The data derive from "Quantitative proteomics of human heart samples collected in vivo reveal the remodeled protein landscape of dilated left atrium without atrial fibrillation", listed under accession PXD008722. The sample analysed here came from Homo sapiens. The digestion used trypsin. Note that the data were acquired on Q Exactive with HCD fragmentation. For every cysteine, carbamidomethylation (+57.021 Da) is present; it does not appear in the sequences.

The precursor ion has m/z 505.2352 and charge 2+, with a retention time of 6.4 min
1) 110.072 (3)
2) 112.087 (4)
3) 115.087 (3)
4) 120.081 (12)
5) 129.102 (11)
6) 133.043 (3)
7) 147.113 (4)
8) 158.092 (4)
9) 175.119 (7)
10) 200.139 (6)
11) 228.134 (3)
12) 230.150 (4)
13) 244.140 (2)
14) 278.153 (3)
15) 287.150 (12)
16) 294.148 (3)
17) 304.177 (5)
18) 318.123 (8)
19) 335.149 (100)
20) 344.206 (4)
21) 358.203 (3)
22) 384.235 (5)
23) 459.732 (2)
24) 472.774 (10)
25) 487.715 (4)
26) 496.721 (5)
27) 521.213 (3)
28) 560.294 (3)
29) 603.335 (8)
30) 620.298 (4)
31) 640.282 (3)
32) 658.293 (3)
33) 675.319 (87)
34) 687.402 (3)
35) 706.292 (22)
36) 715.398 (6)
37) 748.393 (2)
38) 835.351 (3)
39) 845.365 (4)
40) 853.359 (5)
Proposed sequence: FRGQADCR
Reliability: 99%
Mods: only the fixed ones; Theoretical neutral mass: 1008.4559 Da; Share of listed intensity explained: 73%; Cleavages seen: 5 of 7; Protein match: Cytosolic iron-sulfur assembly component 3 (CIAO3, Q9H6Q4); Position in protein: 173-180; Neutral mass: 1008.456 Da
Peaks accounted for: y2 (335.149), b6 (675.319), y6 (706.292), imm. F (120.081), b2-17 (287.150), y2-17 (318.123), y1 (175.119), b2 (304.177), prec-17^2 (496.721), y7-17 (845.365), y1-17 (158.092), imm. R-17 (112.087), b5 (560.294), b6-17 (658.293), b7 (835.351), y4 (521.213), imm. C(cam) (133.043)